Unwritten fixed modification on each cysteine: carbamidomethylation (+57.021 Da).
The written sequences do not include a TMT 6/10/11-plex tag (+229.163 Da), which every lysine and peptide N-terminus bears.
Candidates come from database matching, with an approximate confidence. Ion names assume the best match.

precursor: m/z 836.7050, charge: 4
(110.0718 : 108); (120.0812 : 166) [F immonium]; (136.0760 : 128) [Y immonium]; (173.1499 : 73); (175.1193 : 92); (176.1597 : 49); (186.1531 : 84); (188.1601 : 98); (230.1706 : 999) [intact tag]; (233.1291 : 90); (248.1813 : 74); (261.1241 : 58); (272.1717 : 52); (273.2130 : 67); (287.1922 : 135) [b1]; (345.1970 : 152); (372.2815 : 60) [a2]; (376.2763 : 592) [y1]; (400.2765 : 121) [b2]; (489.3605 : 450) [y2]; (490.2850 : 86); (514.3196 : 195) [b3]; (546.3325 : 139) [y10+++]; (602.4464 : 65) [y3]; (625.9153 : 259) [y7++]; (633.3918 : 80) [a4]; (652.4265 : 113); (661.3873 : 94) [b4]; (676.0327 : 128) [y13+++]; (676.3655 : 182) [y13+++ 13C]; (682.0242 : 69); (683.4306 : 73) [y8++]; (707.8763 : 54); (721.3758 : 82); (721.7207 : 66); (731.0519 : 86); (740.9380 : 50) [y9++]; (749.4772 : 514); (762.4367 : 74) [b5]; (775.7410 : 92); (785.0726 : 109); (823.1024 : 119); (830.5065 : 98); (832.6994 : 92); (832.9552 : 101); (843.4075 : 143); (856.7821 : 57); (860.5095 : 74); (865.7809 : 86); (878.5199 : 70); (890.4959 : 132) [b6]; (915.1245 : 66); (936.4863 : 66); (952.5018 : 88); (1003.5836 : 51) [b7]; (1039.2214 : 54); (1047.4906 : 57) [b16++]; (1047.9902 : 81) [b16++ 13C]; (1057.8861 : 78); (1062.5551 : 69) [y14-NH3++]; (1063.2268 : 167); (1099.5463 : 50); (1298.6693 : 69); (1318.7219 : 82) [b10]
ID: GINFTQLSIDNCDRN(+0.98)DAGKYILK, 80%; or GINFTQLSIDN(+0.98)CDRNDAGKYILK, 15%
From protein: Titin (Ttn, A2ASS6)
Residues: 25863-25885
Protein's organism: Mus musculus

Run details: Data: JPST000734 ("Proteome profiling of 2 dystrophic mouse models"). Origin (species): Mus musculus. Sample conditions: strain: C57BL/6 background; material: tibialis anterior muscle; health: mixed: healthy and Duchenne muscular dystrophy models; time: 16 weeks of age; multiplexed genotypes: wild type, mdx, mdx52 (3 mice each); fraction: IEF fraction 57. Peptides were generated by digestion with trypsin. Instrument: Q Exactive; fragmentation: HCD.